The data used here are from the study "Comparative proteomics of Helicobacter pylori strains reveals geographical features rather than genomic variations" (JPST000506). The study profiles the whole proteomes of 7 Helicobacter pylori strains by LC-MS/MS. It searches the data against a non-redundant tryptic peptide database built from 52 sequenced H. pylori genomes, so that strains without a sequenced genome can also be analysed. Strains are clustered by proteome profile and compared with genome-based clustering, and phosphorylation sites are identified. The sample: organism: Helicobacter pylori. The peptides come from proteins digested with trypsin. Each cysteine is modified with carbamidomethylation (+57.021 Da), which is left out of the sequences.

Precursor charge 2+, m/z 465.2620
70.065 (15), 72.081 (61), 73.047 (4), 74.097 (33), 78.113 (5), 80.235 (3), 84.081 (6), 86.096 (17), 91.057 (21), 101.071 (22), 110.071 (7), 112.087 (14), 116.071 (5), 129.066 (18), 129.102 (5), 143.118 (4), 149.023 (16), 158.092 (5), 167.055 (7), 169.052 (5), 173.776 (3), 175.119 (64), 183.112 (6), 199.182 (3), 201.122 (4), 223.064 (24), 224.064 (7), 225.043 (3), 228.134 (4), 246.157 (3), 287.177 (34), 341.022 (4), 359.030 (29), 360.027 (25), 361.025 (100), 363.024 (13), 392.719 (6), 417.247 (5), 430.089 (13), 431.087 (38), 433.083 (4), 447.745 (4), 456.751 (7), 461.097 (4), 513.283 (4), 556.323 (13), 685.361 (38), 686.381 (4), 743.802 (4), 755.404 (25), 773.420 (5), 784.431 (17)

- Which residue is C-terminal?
  The residue is arginine (R).

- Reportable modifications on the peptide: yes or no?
  None to report.

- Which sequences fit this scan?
  GAVERLER
Confidence: 0.95

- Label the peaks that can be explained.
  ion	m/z
immonium V	72.081
immonium L/I	86.096
a2	101.071
immonium R-17	112.087
b2	129.066
y1-17	158.092
y1	175.119
b3	228.134
y4^2	287.177
y6-17^2	392.719
y3	417.247
prec-17^2	456.751
b5	513.283
y4-17	556.323
y5-17	685.361
b7	755.404
y6-17	784.431

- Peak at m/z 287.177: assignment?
  The m/z 287.177 peak is y4^2, meaning the last 4 residues (RLER), charge 2+.

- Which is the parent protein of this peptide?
  Small ribosomal subunit protein uS4 (rpsD, P56011, Helicobacter pylori), residues 6 to 13.

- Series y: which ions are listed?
  y1, y3 and y4.

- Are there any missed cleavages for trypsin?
  The count is 1, after R5.